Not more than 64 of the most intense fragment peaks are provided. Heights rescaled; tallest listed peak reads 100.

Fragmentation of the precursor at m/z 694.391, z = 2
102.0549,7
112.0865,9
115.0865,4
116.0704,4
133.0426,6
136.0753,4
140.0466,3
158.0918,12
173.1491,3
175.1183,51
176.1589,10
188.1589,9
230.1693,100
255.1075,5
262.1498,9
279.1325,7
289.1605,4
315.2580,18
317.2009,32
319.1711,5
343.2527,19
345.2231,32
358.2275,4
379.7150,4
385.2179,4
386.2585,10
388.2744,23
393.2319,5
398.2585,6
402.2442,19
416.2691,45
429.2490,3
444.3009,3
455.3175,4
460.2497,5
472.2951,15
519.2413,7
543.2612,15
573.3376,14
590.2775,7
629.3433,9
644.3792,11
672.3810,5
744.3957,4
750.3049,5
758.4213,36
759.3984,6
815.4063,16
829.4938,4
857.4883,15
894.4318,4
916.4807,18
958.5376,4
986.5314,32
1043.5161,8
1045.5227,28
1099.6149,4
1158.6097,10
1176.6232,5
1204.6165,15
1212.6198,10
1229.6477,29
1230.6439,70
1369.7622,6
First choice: (+229.16)-IETANVEINR
Estimated confidence: 99%
Other candidates: -
Formula: C56[13C]4H103N16[15N]O20
Intensity explained: 48%
Protein match: Transforming acidic coiled-coil-containing protein C-terminal domain-containing protein (NEMVEDRAFT_v1g100030, A7S0Q7)
Residues: 95-104
Taxon: Nematostella vectensis
Marked peaks: 102.0549 [immonium E], 112.0865 [immonium R-NH3], 158.0918 [y1-NH3+], 175.1183 [y1+], 230.1693 [tag ion], 289.1605 [y2+], 315.2580 [a1+], 343.2527 [b1+], 385.2179 [y3-NH3+], 402.2442 [y3+], 444.3009 [a2+], 472.2951 [b2+], 573.3376 [b3+], 644.3792 [b4+], 744.3957 [y6+], 758.4213 [b5+], 829.4938 [a6+], 857.4883 [b6+], 916.4807 [y8+], 958.5376 [a7+], 986.5314 [b7+], 1045.5227 [y9+], 1099.6149 [b8+]

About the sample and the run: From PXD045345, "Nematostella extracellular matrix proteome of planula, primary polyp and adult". Taxonomy: Nematostella vectensis. The sample: material: decellularized mesoglea (extracellular matrix). Peptides were produced with trypsin as the protease. MS instrument: Q Exactive.